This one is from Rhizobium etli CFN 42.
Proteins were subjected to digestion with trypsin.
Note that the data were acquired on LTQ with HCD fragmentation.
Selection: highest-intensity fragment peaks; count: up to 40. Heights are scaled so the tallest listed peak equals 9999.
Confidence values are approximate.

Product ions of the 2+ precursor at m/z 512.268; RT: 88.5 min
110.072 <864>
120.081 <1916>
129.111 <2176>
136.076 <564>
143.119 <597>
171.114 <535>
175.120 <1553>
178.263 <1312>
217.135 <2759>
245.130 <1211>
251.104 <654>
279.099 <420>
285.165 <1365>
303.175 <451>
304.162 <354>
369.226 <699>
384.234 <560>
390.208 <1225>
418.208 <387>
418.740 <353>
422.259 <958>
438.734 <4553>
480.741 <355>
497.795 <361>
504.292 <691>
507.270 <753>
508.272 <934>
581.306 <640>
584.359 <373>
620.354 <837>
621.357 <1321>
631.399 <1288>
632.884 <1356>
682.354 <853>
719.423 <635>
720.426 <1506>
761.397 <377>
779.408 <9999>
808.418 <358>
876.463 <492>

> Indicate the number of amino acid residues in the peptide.
Peptide length = 9 residues.

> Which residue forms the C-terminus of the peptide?
It is arginine (R).

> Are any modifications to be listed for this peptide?
Negative.

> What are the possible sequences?
FPPTSAFTR [0.99]

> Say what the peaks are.
| m/z | ion |
|---|---|
| 175.120 | y1 |
| 581.306 | y5 |
| 682.354 | y6 |
| 779.408 | y7 |
| 390.208 | y7^2 |
| 876.463 | y8 |
| 438.734 | y8^2 |
| 245.130 | b2 |
| 761.397 | y7-H2O |
| 217.135 | a2 |
| 120.081 | Imm-F |

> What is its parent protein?
Nodulation protein Z (RHE_PD00285, Q8KLG7), residues 288 to 296.